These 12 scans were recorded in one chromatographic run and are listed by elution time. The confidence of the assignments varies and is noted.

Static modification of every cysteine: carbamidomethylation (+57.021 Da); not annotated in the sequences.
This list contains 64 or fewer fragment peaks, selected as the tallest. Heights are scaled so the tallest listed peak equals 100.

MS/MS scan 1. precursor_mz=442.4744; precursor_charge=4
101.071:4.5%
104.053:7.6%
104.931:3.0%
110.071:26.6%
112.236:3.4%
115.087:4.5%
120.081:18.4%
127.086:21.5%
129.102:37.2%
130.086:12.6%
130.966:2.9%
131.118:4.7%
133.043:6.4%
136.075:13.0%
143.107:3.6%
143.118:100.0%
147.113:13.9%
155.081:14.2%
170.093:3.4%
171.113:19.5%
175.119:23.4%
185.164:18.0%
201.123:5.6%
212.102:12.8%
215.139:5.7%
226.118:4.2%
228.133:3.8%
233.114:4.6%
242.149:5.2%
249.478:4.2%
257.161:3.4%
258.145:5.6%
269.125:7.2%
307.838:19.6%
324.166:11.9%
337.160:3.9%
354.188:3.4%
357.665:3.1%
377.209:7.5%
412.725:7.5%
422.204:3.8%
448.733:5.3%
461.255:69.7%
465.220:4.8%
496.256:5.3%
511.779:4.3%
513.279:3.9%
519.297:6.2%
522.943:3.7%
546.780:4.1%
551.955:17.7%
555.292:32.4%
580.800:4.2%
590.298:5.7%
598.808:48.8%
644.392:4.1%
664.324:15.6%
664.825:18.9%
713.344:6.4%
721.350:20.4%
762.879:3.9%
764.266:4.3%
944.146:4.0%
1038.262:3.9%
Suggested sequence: GLGPNMSSTPAHEVGRR isolated at M+1 - 99%
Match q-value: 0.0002; Organism: Mus musculus; Residues whose order the peaks leave open: G1-L2, H12-V14, G15-R16
Assigned peaks: a2+ (143.118); y8++ (461.255); y11++ (598.808); y10++ (555.292); immonium H (110.071); y1+ (175.119); internal GP-CO (127.086); y13++ (721.350); y8+++ (307.838); b2+ (171.113); y12++ 13C (664.825); y12++ (664.324); internal GP (155.081); internal PN (212.102); y3+++ (130.086); immonium M (104.053); y6++ (377.209); y7++ (412.725); internal GPN (269.125); y11-NH3++ (590.298); y9++ (511.779); y10-NH3++ (546.780); b5-NH3+ (422.204); b3+ (228.133)

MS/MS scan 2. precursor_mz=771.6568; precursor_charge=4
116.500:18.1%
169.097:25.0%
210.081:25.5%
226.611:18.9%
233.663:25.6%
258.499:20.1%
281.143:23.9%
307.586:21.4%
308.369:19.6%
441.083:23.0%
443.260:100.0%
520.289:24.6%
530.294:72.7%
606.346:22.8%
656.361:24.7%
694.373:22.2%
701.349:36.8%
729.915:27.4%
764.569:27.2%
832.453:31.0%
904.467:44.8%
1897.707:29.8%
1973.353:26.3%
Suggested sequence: RLEQQKPAVIAASTTSPANNTSSTVSPAQK isolated at M+1 - 55%
Assigned peaks: y4+ (443.260); y5+ (530.294); y9+ (904.467); y14++ (701.349); b16-H2O++ (832.453); internal PA (169.097)

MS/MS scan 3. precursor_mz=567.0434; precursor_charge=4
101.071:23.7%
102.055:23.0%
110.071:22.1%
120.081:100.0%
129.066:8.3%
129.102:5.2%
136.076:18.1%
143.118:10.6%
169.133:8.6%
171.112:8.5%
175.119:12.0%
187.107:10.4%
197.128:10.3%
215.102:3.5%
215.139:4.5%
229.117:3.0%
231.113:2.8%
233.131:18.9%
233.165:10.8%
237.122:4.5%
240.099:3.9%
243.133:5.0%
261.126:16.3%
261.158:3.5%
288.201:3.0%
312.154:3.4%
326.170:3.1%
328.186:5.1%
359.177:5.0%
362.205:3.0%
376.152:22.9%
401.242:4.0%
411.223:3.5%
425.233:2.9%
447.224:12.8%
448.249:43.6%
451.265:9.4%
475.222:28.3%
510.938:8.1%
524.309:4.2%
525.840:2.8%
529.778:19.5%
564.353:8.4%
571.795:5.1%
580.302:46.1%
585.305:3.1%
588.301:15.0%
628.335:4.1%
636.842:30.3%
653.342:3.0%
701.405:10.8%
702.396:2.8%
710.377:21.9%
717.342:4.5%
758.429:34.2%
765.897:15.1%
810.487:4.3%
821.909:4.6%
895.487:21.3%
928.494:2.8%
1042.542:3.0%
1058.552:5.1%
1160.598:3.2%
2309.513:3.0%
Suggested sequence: M[Oxidation]LDVLEQFLTYHGHLYLR isolated at M+1 - 99%
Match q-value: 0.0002; Residues whose order the peaks leave open: M1-L2
Assigned peaks: immonium F (120.081); y9++ (580.302); y7++ (448.249); y6+ (758.429); y10++ (636.842); b4+ (475.222); immonium Q (101.071); immonium E (102.055); b3+ (376.152); immonium H (110.071); y11++ (710.377); y7+ (895.487); y8++ (529.778); a2+ (233.131); immonium Y (136.076); b2+ (261.126); y12-NH3++ (765.897); b5+ (588.301); a4+ (447.224); y1+ (175.119); y5+ (701.405); internal FL-CO (233.165); internal DV-CO (187.107); b2-CH4SO+ (197.128); y3+ (451.265); y4+ (564.353); y9-NH3++ (571.795); internal LDV (328.186); y8+ (1058.552); internal LE (243.133); internal LT (215.139); b6+ (717.342); b5-CH4SO+ (524.309); y10-NH3++ (628.335); internal DV (215.102); internal FL (261.158); b4-CH4SO+ (411.223); b3-CH4SO+ (312.154); internal FLT (362.205); y2+ (288.201); internal LD (229.117)

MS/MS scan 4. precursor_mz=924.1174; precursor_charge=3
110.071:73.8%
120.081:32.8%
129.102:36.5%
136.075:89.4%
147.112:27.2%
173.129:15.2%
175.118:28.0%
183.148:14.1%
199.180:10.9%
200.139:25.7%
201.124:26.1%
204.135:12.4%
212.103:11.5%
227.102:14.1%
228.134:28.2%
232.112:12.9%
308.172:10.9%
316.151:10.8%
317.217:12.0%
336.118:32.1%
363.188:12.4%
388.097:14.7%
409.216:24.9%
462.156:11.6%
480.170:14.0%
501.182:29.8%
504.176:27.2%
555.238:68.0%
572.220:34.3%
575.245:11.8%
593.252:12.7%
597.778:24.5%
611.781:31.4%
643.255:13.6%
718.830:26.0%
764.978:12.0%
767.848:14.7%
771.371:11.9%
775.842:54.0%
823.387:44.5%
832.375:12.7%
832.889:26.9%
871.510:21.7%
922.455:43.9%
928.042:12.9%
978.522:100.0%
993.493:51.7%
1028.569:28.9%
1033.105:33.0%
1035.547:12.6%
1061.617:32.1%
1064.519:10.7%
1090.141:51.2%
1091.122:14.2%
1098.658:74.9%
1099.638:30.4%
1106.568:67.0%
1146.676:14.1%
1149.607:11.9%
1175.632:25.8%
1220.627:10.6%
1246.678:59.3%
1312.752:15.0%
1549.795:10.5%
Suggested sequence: IGHTGM[Oxidation]ETEHIVDNILAVSEMLSEK isolated at M+1 - 95%
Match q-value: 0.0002; Organism: Mus musculus; Residues whose order the peaks leave open: I1-H3, G5-H10, V12-D13, S19-L22, S23-E24
Assigned peaks: immonium H (110.071); b10++ (555.238); y10+ (1106.568); b14++ (775.842); y9+ (993.493); y7+ (823.387); y8+ (922.455); y1-H2O+ (129.102); b11++ (611.781); y1+ (147.112); b13++ (718.830); b4+ (409.216); y3+ (363.188); b3+ (308.172); internal VSE (316.151)

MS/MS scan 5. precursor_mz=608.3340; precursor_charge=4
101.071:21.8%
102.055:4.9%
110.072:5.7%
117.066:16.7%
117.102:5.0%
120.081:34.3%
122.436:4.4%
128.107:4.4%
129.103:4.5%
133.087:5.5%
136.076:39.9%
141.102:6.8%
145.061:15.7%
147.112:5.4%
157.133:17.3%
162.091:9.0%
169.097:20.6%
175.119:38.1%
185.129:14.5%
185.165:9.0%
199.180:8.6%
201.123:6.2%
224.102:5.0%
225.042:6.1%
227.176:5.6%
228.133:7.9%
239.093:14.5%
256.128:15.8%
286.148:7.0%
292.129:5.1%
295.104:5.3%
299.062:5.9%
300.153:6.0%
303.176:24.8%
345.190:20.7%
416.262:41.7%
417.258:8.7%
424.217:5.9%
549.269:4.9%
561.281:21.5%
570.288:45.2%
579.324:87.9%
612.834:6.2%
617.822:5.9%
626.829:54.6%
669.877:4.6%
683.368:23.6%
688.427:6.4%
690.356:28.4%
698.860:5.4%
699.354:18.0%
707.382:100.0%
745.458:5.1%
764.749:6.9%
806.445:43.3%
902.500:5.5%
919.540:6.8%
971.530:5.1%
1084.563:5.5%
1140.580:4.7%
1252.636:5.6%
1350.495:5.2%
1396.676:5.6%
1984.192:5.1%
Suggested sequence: GSPASSVSTLSHTAILIVQYLQR isolated at M+2 - 90%
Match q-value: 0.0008; Organism: Mus musculus; Residues whose order the peaks leave open: G1-S2, P3-I15
Assigned peaks: y5+ (707.382); y4+ (579.324); y6+ (806.445); y3+ (416.262); immonium Y (136.076); y1+ (175.119); y5-NH3+ (690.356); y2+ (303.176); immonium Q (101.071); internal PA (169.097); internal AI-CO (157.133); a2+ (117.066); internal SPA (256.128); b2+ (145.061); internal AI (185.129); internal IL-CO (199.180); internal VQ (228.133); y2-NH3+ (286.148); internal PA-CO (141.102); y7+ (919.540); internal LS (201.123); immonium H (110.072); internal IL (227.176); y7-NH3+ (902.500); b15++ (698.860); internal QY (292.129); b3-H2O+ (224.102)

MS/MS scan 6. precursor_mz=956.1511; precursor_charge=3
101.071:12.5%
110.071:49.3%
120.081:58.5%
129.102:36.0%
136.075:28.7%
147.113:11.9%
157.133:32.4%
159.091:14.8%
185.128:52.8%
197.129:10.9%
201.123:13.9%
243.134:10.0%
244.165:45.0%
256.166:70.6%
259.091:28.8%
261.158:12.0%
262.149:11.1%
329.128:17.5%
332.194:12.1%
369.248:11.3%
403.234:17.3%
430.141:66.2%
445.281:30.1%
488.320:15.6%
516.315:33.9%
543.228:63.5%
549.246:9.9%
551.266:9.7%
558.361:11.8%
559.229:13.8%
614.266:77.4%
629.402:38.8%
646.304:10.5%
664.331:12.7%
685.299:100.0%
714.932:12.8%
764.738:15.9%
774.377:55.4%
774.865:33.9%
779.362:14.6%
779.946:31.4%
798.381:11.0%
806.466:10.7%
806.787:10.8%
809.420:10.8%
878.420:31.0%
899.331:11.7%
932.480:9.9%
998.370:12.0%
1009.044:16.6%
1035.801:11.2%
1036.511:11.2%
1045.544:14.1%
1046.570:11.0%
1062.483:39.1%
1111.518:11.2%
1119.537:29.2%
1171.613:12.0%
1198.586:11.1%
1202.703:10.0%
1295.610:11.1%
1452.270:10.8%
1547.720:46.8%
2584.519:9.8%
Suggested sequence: AIALFLLPACTFPPPHLEDNMLCPK isolated at M+1 - 90%
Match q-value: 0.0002; Organism: Mus musculus; Residues whose order the peaks leave open: A1-I2, P8-F12, P13-C23
Assigned peaks: b3+ (256.166); immonium F (120.081); y13++ (774.377); b2+ (185.128); immonium H (110.071); y13+ (1547.720); y2+ (244.165); y18++ (1062.483); b6+ (629.402); y1-H2O+ (129.102); b5+ (516.315); a2+ (157.133); internal IALF (445.281); internal PAC (329.128); a5+ (488.320); internal ALF (332.194); y1+ (147.113); b4+ (369.248); y9-H2O++ (551.266)

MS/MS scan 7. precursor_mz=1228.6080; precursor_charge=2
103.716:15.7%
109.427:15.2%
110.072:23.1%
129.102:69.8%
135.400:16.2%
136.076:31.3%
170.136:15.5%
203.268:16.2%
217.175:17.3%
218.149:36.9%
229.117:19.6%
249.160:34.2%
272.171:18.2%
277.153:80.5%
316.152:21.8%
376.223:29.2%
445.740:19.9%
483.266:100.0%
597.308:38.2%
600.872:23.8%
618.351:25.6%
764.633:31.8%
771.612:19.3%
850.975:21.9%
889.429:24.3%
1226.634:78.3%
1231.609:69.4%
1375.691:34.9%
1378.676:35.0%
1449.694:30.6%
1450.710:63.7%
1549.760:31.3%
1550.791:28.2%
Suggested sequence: VTDLSEYVVAFGEFSTLNPNPR isolated at M+1 - 90%
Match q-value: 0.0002; Organism: Mus musculus; Residues whose order the peaks leave open: V1-D3, L4-V9, G12-L17, P19-N20, P21-R22
Assigned peaks: y4+ (483.266); y11+ (1231.609); y13+ 13C (1450.710); y5+ (597.308); y12+ (1378.676); immonium Y (136.076); y13+ (1449.694); b8-H2O+ (889.429); b3+ (316.152); y2+ (272.171)

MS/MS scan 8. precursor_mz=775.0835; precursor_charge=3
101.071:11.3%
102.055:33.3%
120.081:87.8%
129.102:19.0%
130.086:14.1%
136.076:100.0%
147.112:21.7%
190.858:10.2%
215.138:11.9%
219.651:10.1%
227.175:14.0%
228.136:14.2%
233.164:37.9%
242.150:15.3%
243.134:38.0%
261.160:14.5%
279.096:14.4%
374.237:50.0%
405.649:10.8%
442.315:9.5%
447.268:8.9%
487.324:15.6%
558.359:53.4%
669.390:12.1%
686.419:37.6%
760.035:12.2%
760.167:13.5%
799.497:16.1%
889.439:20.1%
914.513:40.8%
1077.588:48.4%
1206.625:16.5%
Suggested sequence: LFSAGLNGEILEYDLQALNIK isolated at M+2 - 98%
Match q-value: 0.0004; Organism: Mus musculus; Residues whose order the peaks leave open: L1-F2, S3-E9, N19-I20
Assigned peaks: immonium Y (136.076); immonium F (120.081); y5+ (558.359); y3+ (374.237); y9+ (1077.588); y8+ (914.513); internal EI (243.134); a2+ (233.164); y6+ (686.419); immonium E (102.055); y1+ (147.112); b9+ (889.439); y1-H2O+ (129.102); y10+ (1206.625); y7+ (799.497); y4+ (487.324); internal LQ (242.150); b2+ (261.160); internal YD (279.096); internal LN (228.136); y1-NH3+ (130.086); internal IL (227.175); y6-NH3+ (669.390); internal EI-CO (215.138); immonium Q (101.071)

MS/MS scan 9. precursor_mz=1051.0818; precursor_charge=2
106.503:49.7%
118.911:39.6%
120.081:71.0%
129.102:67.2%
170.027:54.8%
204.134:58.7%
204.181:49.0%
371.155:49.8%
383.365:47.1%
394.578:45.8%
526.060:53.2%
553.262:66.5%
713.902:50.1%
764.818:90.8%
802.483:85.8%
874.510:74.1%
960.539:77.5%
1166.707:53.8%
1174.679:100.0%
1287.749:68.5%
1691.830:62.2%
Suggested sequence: SGPESLELLTLSAPFLIQGK isolated at M+1 - 90%
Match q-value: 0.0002; Residues whose order the peaks leave open: S1-E4, S5-L8, T10-L11, S12-A13, P14-Q18, G19-K20
Assigned peaks: y11+ (1174.679); y7+ (802.483); y9+ (960.539); immonium F (120.081); y12+ (1287.749); y1-H2O+ (129.102); b6-H2O+ (553.262); y2+ (204.134); b4+ (371.155)

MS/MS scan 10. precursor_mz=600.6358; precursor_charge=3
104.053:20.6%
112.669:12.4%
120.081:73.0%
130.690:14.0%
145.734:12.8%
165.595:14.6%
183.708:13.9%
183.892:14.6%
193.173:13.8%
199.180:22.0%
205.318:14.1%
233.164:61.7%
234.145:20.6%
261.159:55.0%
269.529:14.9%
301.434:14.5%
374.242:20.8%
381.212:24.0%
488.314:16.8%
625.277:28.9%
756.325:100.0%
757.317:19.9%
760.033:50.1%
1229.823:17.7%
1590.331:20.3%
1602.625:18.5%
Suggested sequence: FLILGDVDGLMDEFSK isolated at M+1 - 90%
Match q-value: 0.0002; Organism: Mus musculus; Residues whose order the peaks leave open: F1-L2, L4-L10, D12-E13, S15-K16
Assigned peaks: y6+ (756.325); immonium F (120.081); a2+ (233.164); b2+ (261.159); y5+ (625.277); y3+ (381.212); b3+ (374.242); immonium M (104.053); y2+ (234.145)

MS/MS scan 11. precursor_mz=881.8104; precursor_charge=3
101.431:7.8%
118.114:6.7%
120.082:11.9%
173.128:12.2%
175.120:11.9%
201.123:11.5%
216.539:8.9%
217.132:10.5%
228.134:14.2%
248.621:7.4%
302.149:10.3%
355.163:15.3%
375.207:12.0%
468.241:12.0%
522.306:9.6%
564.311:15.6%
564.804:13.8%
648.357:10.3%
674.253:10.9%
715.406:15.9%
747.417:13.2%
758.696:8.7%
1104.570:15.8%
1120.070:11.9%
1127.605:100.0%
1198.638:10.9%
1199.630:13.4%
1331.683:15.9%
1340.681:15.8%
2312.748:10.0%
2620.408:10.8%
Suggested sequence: KGYWIVLDELNLAPTDVLEALNR isolated at M+1 - 90%
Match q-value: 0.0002; Organism: Mus musculus; Residues whose order the peaks leave open: K1-I5, L7-E9, L10-N11, P14-V17, L18-N22
Assigned peaks: y10+ (1127.605); b11+ (1331.683); y6+ (715.406); b9+ (1104.570); y10++ (564.311); internal LN (228.134); b10-H2O+ (1199.630); b6+ (747.417); y1+ (175.120); y11+ (1198.638); b5+ (648.357)

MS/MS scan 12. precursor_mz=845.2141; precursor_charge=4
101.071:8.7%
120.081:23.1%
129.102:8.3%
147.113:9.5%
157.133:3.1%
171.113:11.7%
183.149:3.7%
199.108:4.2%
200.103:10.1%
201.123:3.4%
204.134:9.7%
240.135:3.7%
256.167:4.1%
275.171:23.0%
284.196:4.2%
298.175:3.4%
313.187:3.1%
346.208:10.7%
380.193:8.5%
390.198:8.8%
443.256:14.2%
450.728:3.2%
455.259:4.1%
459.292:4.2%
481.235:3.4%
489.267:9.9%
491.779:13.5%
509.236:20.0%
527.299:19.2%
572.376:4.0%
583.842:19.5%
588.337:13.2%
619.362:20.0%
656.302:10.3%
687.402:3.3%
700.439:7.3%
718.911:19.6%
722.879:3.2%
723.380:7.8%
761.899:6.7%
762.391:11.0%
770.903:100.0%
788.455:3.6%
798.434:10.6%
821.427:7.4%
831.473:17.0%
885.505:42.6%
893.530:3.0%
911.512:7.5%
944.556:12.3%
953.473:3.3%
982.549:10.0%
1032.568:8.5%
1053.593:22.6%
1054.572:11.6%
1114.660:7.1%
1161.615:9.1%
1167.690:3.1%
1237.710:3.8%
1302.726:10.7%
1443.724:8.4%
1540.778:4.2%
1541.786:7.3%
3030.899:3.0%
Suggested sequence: LGLAEQSVLAALAQAVSLTPPGQEFPTVVVDAGK isolated at M+1 - 99%
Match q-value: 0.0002; Organism: Mus musculus; Residues whose order the peaks leave open: L1-G2, A4-V8, L12-A13, Q14-L18, P20-Q23
Assigned peaks: y15++ (770.903); y9+ (885.505); immonium F (120.081); y3+ (275.171); b11+ (1053.593); internal PPGQE (509.236); y9++ (443.256); y6+ (588.337); b2+ (171.113); y15-NH3++ (762.391); b8+ (798.434); internal PPGQEF (656.302); internal AQ (200.103); b10+ (982.549); y5+ (489.267); y2+ (204.134); y1+ (147.113); y11+ (1161.615); y4+ (390.198); immonium Q (101.071); y10+ (1032.568); internal PPGQ (380.193); y1-H2O+ (129.102); b9+ (911.512); y16++ (821.427); y15-H2O++ (761.899); internal TP (199.108); b3+ (284.196); internal LAA (256.167); b13+ (1237.710); y8+ (788.455); internal PTV (298.175); internal SL (201.123); y7+ (687.402); internal LAQ (313.187)

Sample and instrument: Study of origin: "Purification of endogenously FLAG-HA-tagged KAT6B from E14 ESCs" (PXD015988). The sample is from Mus musculus. Recorded for this sample: strain: E14 embryonic stem cells; material: nuclear extract; genotype: endogenous N-terminal FLAG-HA-tagged Kat6b; treatment: FLAG affinity purification, bait KAT6B; extract: anti-FLAG pull-down eluate, in-gel trypsin digest. Peptides were generated by digestion with trypsin. The instrument in this experiment was Orbitrap Fusion Lumos; ions were fragmented by HCD.